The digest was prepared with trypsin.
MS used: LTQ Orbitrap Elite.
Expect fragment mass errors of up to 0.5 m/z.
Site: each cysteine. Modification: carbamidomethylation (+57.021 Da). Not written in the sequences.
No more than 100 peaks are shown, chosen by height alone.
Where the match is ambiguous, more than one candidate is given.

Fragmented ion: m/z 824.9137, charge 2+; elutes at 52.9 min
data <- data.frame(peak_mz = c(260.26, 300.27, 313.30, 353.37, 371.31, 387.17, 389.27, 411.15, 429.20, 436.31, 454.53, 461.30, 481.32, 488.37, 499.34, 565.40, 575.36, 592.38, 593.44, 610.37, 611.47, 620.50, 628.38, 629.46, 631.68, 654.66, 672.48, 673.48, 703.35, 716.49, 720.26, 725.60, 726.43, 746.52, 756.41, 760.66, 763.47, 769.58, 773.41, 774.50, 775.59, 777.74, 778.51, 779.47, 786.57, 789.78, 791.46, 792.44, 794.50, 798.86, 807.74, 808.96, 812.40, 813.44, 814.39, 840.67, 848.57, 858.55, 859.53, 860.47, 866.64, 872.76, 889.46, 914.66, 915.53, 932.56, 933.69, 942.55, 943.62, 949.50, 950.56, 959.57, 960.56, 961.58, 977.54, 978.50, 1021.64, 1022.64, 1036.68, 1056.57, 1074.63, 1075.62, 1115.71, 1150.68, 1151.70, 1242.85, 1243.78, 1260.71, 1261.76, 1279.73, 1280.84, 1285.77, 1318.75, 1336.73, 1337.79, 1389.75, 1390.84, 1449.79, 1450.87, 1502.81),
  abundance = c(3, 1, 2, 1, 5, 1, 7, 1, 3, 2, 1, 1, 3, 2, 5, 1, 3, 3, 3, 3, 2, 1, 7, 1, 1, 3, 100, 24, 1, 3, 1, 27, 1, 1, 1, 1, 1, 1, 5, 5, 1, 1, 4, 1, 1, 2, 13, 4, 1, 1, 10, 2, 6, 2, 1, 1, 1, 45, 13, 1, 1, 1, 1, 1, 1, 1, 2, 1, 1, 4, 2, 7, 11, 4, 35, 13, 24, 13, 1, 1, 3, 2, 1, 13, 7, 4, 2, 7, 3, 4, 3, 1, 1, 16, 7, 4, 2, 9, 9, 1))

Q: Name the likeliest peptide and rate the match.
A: AQLGEEYWPSVELK, high

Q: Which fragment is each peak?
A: 260.26 y2, 313.30 b3, 371.31 y3-18, 389.27 y3, 481.32 b5-18, 499.34 b5, 575.36 y5, 610.37 b6-18, 611.47 b6-18 isotope, 628.38 b6, 629.46 b6 isotope, 672.48 y6, 673.48 y6 isotope, 716.49 y12-18^2, 725.60 y12^2, 773.41 b7-18, 774.50 b7-17, 775.59 b7-17 isotope, 791.46 b7, 792.44 b7 isotope, 858.55 y7, 859.53 y7 isotope, 949.50 a8, 959.57 b8-18, 960.56 b8-17, 961.58 b8-17 isotope, 977.54 b8, 978.50 b8 isotope, 1021.64 y8, 1022.64 y8 isotope, 1074.63 b9, 1075.62 b9 isotope, 1150.68 y9, 1151.70 y9 isotope, 1260.71 b11, 1279.73 y10, 1280.84 y10 isotope, 1336.73 y11, 1337.79 y11 isotope, 1389.75 b12, 1390.84 b12 isotope, 1449.79 y12, 1450.87 y12 isotope

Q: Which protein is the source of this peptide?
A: Uncharacterized protein (Tb11.47.0024, Q387C7), residues 777 to 790.

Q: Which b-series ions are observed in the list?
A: b3, b5, b6, b7, b8, b9, b11 and b12.

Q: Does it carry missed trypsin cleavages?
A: Missed cleavages: none.

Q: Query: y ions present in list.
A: y2, y3, y5, y6, y7, y8, y9, y10, y11 and y12.